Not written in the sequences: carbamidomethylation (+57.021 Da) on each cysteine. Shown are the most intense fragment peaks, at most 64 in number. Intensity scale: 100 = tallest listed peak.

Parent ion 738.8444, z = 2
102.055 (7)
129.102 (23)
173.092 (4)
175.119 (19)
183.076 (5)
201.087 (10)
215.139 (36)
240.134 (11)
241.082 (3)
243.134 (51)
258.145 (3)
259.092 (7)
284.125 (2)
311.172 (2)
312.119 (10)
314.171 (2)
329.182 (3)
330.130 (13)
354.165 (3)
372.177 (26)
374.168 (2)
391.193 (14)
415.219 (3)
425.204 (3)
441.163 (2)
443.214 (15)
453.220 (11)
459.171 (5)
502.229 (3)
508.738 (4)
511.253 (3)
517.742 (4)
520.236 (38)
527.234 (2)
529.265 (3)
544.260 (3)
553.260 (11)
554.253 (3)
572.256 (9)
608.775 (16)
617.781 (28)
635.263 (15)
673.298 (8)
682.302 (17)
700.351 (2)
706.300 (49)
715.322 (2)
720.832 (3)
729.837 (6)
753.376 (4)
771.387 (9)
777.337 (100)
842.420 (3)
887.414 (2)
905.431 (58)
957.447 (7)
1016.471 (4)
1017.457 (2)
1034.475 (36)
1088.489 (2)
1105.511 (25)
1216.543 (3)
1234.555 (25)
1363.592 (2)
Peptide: LEEAEKAADESER
Confidence: 0.99
Mods: none | Precursor mass error: +0.2 ppm | Matched intensity: 95% | Backbone bonds with an ion: 11 of 12 | Observed mass: 1475.674 Da | Order not fixed by the main ion series: S11-E12
Ion assignments:
175.12,y1
391.19,y3
520.24,y4
635.26,y5
706.30,y6
777.34,y7
905.43,y8
453.22,y8^2
1034.48,y9
517.74,y9^2
1105.51,y10
553.26,y10^2
1234.56,y11
617.78,y11^2
1363.59,y12
682.30,y12^2
243.13,b2
372.18,b3
443.21,b4
572.26,b5
700.35,b6
771.39,b7
842.42,b8
957.45,b9
374.17,y3-17
502.23,y4-18
887.41,y8-18
1016.47,y9-18
1017.46,y9-17
508.74,y9-18^2
1088.49,y10-17
544.26,y10-18^2
1216.54,y11-18
608.78,y11-18^2
673.30,y12-18^2
354.17,b3-18
425.20,b4-18
753.38,b7-18
215.14,a2
415.22,a4
729.84,prec-18^2
173.09,int EA-28
183.08,int EA-18
201.09,int EA
240.13,int EK-18
241.08,int EE-18
258.15,int EK
259.09,int EE
311.17,int AEK-18
312.12,int EEA-18
329.18,int AEK
330.13,int EEA
459.17,int EEAE
102.06,E immonium

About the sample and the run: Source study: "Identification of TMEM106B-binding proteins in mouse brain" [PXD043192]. Sample source (organism): Mus musculus. The study looks for proteins that bind the endolysosomal transmembrane protein TMEM106B in mouse brain. Brain lysates from wild-type and TMEM106B knockout mice were immunoprecipitated with an anti-TMEM106B antibody, and the co-precipitated proteins were identified by LC-MS/MS. Conditions of this sample: material: brain; extract: anti-TMEM106B immunoprecipitate. Cleaved with trypsin. Instrument: Q Exactive.